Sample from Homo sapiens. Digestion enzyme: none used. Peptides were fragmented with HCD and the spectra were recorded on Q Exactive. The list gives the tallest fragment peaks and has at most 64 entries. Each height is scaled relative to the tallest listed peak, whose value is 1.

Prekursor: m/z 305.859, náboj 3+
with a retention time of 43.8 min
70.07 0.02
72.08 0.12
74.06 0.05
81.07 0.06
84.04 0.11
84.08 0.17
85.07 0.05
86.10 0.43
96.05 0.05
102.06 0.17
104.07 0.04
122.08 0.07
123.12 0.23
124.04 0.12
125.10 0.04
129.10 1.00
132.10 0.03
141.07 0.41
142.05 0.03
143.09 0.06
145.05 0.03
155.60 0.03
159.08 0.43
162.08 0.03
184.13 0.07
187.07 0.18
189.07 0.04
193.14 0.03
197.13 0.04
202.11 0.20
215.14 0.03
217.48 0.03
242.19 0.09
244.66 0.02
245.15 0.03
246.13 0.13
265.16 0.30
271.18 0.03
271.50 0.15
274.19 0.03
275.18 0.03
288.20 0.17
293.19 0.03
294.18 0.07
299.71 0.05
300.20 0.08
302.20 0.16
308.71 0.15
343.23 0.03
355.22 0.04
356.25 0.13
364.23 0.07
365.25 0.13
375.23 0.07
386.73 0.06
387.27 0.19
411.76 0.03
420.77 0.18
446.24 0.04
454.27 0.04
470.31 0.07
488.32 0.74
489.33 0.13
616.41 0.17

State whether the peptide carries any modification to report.
Negative.

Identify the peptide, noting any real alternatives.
{"GELKTVRL": 0.99}

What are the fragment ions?
72.08 -> V immonium; 74.06 -> T immonium; 84.04 -> E-H2O immonium; 84.08 -> K-NH3 immonium; 86.10 -> L/I immonium; 102.06 -> E immonium; 132.10 -> y(1); 159.08 -> a(2); 187.07 -> b(2); 242.19 -> internal LK; 244.66 -> y(4)++; 271.18 -> y(2)-NH3; 288.20 -> y(2); 299.71 -> y(5)-H2O++; 300.20 -> y(5)-NH3++; 308.71 -> y(5)++; 343.23 -> internal LKT; 356.25 -> y(6)-H2O++; 365.25 -> y(6)++; 387.27 -> y(3); 420.77 -> y(7)-H2O++; 470.31 -> y(4)-H2O; 488.32 -> y(4); 616.41 -> y(5)

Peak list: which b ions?
b2.